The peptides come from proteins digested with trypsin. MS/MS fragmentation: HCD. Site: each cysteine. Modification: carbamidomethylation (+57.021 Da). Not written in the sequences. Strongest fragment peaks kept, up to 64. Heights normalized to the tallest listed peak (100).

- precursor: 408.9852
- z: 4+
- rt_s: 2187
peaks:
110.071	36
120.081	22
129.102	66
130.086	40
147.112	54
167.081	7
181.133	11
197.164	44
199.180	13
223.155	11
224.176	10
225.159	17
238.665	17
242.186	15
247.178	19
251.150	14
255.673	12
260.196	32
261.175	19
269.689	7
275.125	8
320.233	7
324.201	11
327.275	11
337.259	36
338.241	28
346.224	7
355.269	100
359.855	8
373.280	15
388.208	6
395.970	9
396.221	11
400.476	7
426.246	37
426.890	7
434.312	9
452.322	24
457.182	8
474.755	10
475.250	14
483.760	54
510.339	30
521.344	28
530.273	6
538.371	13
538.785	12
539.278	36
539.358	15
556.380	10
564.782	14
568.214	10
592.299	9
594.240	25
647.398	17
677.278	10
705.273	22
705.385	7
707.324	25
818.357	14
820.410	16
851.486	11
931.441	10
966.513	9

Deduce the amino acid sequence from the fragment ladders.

Neutral mass 1631.912 Da (precursor m/z 408.9852, 4+).

y ions read from the C-terminal end; the starting point is water plus a proton (19.018):
y1 147.112: +128.094 = K
y2 260.196: +113.084 = L/I
y3 373.280: +113.084 = L/I
y4 510.339: +137.059 = H
y5 647.398: +137.059 = H
y7 851.486: +204.088 = perhaps F + G (order unknown)
y8 966.513: +115.027 = perhaps D
Subtracting the last y ion from MH+: 666.41 = an unresolved gap

b series (read from the N-terminus; start 1.007, a proton):
b2 242.186: +241.179 = perhaps K + L/I (order unknown)
b3 355.269: +113.083 = L/I
b4 452.322: +97.053 = P
b5 539.358: +87.036 = S

Across the two ladders, b 539.358 to the complement of y 966.513: 128.06 = Q

Combined: <241.179>LPSQ<115.027><204.088>HHLLK. These steps give only the mass of each gap. Mass does not tell L from I, so L stands for either.

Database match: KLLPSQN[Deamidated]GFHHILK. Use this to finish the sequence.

The gap of 241.179 is KL, calculated 241.179.
The gap of 115.027 is N[Deamidated], calculated 115.027.
The gap of 204.088 is GF, calculated 204.090.
The peptide's calculated mass is 1631.915 Da.

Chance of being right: 99%
What each peak is: 147.112 -> y1 +K, 260.196 -> y2 +L, 373.280 -> y3 +I, 510.339 -> y4 +H, 255.673 -> y4^2, 647.398 -> y5 +H, 324.201 -> y5^2, 851.486 -> y7 +GF, 426.246 -> y7^2, 966.513 -> y8 +N[Deamidated], 483.760 -> y8^2, 426.890 -> y11^3 +PSQ, 242.186 -> b2 +KL, 355.269 -> b3 +L, 452.322 -> b4 +P, 539.358 -> b5 +S, 129.102 -> y1-H2O, 130.086 -> y1-NH3, 475.250 -> y8-NH3^2, 539.278 -> y9-NH3^2, 224.176 -> b2-H2O, 225.159 -> b2-NH3, 337.259 -> b3-H2O, 338.241 -> b3-NH3, 434.312 -> b4-H2O, 521.344 -> b5-H2O, 261.175 -> b5-H2O^2, 327.275 -> a3, 223.155 -> int. HI-CO, 251.150 -> int. HI, 275.125 -> int. HH, 388.208 -> int. HHI, 457.182 -> int. N[Deamidated]GFH, 110.071 -> H immonium, 120.081 -> F immonium